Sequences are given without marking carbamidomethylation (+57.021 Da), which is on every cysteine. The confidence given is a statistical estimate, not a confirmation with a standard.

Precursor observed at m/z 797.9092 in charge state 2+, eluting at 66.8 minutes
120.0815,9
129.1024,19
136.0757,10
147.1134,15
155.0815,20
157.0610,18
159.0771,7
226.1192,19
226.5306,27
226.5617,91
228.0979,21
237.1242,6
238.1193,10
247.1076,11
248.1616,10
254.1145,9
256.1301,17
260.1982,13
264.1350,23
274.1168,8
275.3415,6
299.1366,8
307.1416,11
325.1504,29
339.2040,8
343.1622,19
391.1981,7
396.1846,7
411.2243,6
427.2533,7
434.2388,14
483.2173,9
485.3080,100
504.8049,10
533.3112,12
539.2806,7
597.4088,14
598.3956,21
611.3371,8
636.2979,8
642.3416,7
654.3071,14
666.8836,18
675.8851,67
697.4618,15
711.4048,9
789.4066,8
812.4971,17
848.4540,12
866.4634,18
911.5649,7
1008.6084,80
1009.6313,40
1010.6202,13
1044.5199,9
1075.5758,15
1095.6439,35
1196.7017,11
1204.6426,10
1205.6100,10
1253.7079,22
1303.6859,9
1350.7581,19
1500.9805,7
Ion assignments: {"y1 +K": 147.1134, "y2 +T": 248.1616, "y3 +W": 434.2388, "y4 +V": 533.3112, "y9": 1075.5758, "y10 +E": 1204.6426, "y11 +V": 1303.6859, "b3 +QYV": 391.1981, "y1-H2O": 129.1024, "b2-H2O": 274.1168, "b9-H2O": 1044.5199, "a2": 264.1350, "p-NH3 2+": 789.4066, "immonium Y": 136.0757}
Putative peptide: QYVESQDLVVWTK (0.90)
Chemical formula: C73H111N17O23
Theoretical neutral mass: 1593.8039 Da
Matched intensity: 15%
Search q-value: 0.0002
Observed mass: 1593.804 Da
Stretches of unproven order: Q1-Y2, S5-V9
Looks chimeric with: SSAPGTSPVDVLPQLK (2+), giving y2 260.1982, b4 343.1622, y4 485.3080, y5 598.3956, y6 697.4618, y8 911.5649, y9 1008.6084, y10 1095.6439, y12 1253.7079, y13 1350.7581

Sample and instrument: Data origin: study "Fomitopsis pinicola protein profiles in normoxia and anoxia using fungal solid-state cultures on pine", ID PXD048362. Source organism: Fomitopsis pinicola. Digestion protease: trypsin. Spectrometer: Orbitrap Exploris 480.